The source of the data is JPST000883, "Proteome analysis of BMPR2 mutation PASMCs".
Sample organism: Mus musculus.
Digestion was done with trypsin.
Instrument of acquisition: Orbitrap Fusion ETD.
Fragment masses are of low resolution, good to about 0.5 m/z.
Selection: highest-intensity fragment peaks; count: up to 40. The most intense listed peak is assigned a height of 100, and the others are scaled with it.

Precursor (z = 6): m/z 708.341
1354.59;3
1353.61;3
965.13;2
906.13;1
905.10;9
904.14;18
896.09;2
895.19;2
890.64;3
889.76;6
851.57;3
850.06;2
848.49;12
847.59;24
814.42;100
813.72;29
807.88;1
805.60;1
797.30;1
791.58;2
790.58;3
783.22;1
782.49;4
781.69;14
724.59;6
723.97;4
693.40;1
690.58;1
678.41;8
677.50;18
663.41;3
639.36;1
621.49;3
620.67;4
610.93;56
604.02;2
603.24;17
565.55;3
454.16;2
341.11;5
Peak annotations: y12++ = 610.93, y14++ = 724.59, y15++ = 781.69, b7 = 847.59, b22-H2O+++ or b22-NH3+++ = 813.72, b7 isotope = 848.49
Interpretation: C(+57.02)QDGSLWHQEAVTAC(+57.02)AVTSLIKDLNINDHNGNPSAPPSK
ID confidence: tentative, 60%
Observed mass: 4244.002 Da